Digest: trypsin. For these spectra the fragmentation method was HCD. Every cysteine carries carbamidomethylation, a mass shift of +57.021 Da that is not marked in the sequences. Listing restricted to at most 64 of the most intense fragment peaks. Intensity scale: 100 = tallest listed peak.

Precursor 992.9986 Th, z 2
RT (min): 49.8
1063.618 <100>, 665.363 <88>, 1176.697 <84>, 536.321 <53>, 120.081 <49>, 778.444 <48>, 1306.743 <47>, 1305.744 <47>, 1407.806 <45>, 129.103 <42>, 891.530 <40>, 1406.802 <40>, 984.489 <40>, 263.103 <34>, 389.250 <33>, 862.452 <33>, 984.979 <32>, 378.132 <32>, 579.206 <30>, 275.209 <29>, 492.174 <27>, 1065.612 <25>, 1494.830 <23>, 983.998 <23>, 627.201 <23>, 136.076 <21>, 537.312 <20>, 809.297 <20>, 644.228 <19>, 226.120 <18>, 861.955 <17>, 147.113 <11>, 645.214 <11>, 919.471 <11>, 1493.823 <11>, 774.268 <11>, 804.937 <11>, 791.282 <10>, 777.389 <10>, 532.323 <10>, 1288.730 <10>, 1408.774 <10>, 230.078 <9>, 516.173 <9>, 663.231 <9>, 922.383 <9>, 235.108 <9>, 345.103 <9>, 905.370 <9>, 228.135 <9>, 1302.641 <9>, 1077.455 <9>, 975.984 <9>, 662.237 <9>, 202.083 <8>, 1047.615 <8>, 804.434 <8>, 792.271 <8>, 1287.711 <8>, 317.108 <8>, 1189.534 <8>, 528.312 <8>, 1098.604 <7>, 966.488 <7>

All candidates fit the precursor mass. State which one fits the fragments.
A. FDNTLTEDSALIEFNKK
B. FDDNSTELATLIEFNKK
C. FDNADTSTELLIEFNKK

B, peptide FDDNSTELATLIEFNKK. Ion types: b and y; matched: 11 for A, 21 for B and 11 for C.

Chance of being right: 99%
Ions assigned: 1063.618 is y9, 665.363 is y5, 1176.697 is y10, 536.321 is y4, 120.081 is imm. F, 778.444 is y6, 1306.743 is y11+i, 1305.744 is y11, 1407.806 is y12+i, 129.103 is y1-H2O, 891.530 is y7, 1406.802 is y12, 984.489 is prec-NH3^2, 263.103 is b2, 389.250 is y3, 862.452 is y15^2+i, 378.132 is b3, 579.206 is b5, 275.209 is y2, 492.174 is b4, 983.998 is prec-H2O^2, 809.297 is b7, 861.955 is y15^2, 147.113 is y1, 919.471 is y16^2, 1493.823 is y13, 804.937 is y14^2+i, 791.282 is b7-H2O, 1288.730 is y11-NH3, 230.078 is int(DN), 663.231 is b6-NH3, 922.383 is b8, 235.108 is a2, 345.103 is int(DDN), 662.237 is b6-H2O, 202.083 is int(NS), 804.434 is y14^2, 792.271 is b7-NH3, 317.108 is int(DNS), 1189.534 is b11-H2O